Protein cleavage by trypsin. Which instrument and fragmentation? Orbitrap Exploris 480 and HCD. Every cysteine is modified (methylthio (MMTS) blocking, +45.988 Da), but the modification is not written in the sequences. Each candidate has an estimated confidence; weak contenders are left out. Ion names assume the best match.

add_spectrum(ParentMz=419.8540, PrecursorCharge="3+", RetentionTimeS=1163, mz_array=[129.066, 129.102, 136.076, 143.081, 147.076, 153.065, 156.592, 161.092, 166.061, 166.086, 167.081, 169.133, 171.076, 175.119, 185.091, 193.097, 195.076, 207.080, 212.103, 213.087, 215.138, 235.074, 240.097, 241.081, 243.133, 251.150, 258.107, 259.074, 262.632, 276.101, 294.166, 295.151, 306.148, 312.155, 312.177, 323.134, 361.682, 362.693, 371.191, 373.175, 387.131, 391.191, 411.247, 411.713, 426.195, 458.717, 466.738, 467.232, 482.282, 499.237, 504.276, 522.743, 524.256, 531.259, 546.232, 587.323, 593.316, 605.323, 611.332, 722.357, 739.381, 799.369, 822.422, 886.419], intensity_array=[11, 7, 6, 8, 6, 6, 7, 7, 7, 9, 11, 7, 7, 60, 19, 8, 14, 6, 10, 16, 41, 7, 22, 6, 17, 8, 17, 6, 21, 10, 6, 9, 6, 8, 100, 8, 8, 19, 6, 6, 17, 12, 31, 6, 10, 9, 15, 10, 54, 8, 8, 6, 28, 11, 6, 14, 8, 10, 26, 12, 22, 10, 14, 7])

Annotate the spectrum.
175.119 y1; 312.177 y2; 156.592 y2 2+; 524.256 y4; 262.632 y4 2+; 306.148 y5 2+; 799.369 y7; 213.087 b2; 312.155 b3; 294.166 y2-H2O; 295.151 y2-NH3; 195.076 b2-H2O; 185.091 a2

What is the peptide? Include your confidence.
DPVM(ox)STSPDHR
How sure: almost certain

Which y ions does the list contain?
y1, y2, y4, y5 and y7.

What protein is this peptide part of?
CASP-like protein (Mp_1g09310, A0AAF6AN83), residues 23 to 33.

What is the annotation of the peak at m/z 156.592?
The annotation at m/z 156.592 is y2 2+, which stands for the last 2 residues (HR), charge 2+.